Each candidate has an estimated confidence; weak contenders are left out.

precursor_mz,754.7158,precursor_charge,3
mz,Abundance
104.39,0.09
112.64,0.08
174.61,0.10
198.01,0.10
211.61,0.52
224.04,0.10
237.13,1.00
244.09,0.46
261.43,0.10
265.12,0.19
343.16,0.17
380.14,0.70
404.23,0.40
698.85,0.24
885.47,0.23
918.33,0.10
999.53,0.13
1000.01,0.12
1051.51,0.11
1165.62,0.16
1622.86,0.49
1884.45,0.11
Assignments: 404.23 [y4] | 698.85 [y16++] | 1622.86 [y18 +II] | 885.47 [y19++ +F] | 999.53 [y21++ +DL] | 265.12 [b2 +TY] | 380.14 [b3 +D] | 237.13 [a2]
Rank 1: TYDLFIIGGGITGAGTALDAASR and a sodium ion in place of a proton (+21.982 Da), position not fixed by the fragments - 40%
Measured neutral mass: 2261.126 Da

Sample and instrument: Species: Bacillus subtilis subsp. subtilis str. 168. Recorded for this sample: strain: 168. Digestion was done with trypsin. Tandem mass spectra were obtained on Q Exactive.